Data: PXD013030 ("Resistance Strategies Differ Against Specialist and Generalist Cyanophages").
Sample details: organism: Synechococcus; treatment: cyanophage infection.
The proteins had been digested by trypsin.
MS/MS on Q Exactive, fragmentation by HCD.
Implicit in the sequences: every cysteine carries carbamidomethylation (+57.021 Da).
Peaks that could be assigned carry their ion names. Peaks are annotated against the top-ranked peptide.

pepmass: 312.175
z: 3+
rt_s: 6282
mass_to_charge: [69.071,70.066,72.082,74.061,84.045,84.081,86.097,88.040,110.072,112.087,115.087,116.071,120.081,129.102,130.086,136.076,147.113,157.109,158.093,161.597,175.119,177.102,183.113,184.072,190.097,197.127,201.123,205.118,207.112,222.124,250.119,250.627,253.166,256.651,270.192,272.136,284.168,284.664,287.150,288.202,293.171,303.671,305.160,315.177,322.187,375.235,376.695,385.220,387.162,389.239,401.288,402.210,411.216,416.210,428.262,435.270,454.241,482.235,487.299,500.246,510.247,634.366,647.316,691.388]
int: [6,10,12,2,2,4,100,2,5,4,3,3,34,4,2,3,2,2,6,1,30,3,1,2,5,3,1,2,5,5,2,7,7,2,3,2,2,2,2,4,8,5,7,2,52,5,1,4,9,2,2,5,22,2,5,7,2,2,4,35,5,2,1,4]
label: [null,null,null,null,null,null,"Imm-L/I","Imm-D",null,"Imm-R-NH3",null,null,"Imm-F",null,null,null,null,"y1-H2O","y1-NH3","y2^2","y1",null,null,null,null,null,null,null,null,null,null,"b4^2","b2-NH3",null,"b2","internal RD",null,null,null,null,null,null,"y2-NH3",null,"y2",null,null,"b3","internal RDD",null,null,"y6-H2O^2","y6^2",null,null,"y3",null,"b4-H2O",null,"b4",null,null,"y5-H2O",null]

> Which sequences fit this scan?
IRDDLFR, probability 99%